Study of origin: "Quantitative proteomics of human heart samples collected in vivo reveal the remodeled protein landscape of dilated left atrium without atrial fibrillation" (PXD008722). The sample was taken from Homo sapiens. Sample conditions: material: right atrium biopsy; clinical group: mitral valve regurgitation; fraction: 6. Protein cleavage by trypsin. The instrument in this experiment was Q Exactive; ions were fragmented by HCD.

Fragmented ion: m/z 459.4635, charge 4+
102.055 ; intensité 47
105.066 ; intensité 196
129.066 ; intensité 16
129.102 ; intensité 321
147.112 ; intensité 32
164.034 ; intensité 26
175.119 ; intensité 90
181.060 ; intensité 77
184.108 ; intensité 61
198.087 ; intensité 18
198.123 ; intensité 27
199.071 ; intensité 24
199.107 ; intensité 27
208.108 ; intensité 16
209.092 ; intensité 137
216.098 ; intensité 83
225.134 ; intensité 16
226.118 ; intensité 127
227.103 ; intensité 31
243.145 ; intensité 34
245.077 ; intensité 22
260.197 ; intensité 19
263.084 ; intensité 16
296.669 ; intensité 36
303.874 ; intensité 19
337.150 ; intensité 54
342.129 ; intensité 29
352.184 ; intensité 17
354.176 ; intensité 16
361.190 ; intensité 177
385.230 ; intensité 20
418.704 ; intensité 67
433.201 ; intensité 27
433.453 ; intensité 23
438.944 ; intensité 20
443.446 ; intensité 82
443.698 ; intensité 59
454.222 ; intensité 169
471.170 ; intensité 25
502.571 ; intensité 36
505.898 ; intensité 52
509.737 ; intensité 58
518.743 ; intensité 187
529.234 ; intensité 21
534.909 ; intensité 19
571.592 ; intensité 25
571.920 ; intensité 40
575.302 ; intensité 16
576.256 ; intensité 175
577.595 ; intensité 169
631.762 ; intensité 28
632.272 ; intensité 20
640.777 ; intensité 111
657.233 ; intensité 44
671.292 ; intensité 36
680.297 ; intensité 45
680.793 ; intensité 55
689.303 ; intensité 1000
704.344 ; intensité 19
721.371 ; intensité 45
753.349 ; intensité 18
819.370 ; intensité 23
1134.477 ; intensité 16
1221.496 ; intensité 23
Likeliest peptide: SQNKPEDEADEW[+3.9949]ARR
P(correct): 0.90
Lower-ranked matches: -
Molecular formula: C74H115N25O30
Theoretical neutral mass: 1833.8242 Da
Precursor error: +0.4 ppm
Backbone bonds with an ion: 11 of 14
Protein: LIM domain-binding protein 3 (LDB3, O75112)
Position in protein: 252-266
Protein's organism: Homo sapiens
Measured neutral mass: 1833.825 Da
Stretches of unproven order: S1-Q2, W12-R14
Ions assigned:
102.055 ; intensité 47 [imm E]
105.066 ; intensité 196 [unassigned]
129.066 ; intensité 16 [unassigned]
129.102 ; intensité 321 [unassigned]
147.112 ; intensité 32 [unassigned]
164.034 ; intensité 26 [unassigned]
175.119 ; intensité 90 [y(1)]
181.060 ; intensité 77 [unassigned]
184.108 ; intensité 61 [unassigned]
198.087 ; intensité 18 [b(2)-H2O]
198.123 ; intensité 27 [unassigned]
199.071 ; intensité 24 [b(2)-NH3]
199.107 ; intensité 27 [internal-PE-CO]
208.108 ; intensité 16 [unassigned]
209.092 ; intensité 137 [internal-PE-H2O]
216.098 ; intensité 83 [b(2)]
225.134 ; intensité 16 [unassigned]
226.118 ; intensité 127 [unassigned]
227.103 ; intensité 31 [internal-PE]
243.145 ; intensité 34 [internal-NK]
245.077 ; intensité 22 [internal-ED]
260.197 ; intensité 19 [unassigned]
263.084 ; intensité 16 [unassigned]
296.669 ; intensité 36 [y(4)(2+)]
303.874 ; intensité 19 [unassigned]
337.150 ; intensité 54 [unassigned]
342.129 ; intensité 29 [internal-PED]
352.184 ; intensité 17 [y(5)-H2O(2+)]
354.176 ; intensité 16 [unassigned]
361.190 ; intensité 177 [y(5)(2+)]
385.230 ; intensité 20 [y(3)-NH3]
418.704 ; intensité 67 [y(6)(2+)]
433.201 ; intensité 27 [unassigned]
433.453 ; intensité 23 [unassigned]
438.944 ; intensité 20 [unassigned]
443.446 ; intensité 82 [unassigned]
443.698 ; intensité 59 [unassigned]
454.222 ; intensité 169 [y(7)(2+)]
471.170 ; intensité 25 [internal-PEDE]
502.571 ; intensité 36 [y(12)(3+)]
505.898 ; intensité 52 [unassigned]
509.737 ; intensité 58 [y(8)-H2O(2+)]
518.743 ; intensité 187 [y(8)(2+)]
529.234 ; intensité 21 [unassigned]
534.909 ; intensité 19 [unassigned]
571.592 ; intensité 25 [unassigned]
571.920 ; intensité 40 [unassigned]
575.302 ; intensité 16 [y(4)-NH3]
576.256 ; intensité 175 [y(9)(2+)]
577.595 ; intensité 169 [unassigned]
631.762 ; intensité 28 [unassigned]
632.272 ; intensité 20 [unassigned]
640.777 ; intensité 111 [y(10)(2+)]
657.233 ; intensité 44 [internal-PEDEAD]
671.292 ; intensité 36 [unassigned]
680.297 ; intensité 45 [y(11)-H2O(2+)]
680.793 ; intensité 55 [y(11)-NH3(2+)]
689.303 ; intensité 1000 [y(11)(2+)]
704.344 ; intensité 19 [y(5)-NH3]
721.371 ; intensité 45 [y(5)]
753.349 ; intensité 18 [y(12)(2+)]
819.370 ; intensité 23 [y(6)-NH3]
1134.477 ; intensité 16 [y(9)-NH3]
1221.496 ; intensité 23 [unassigned]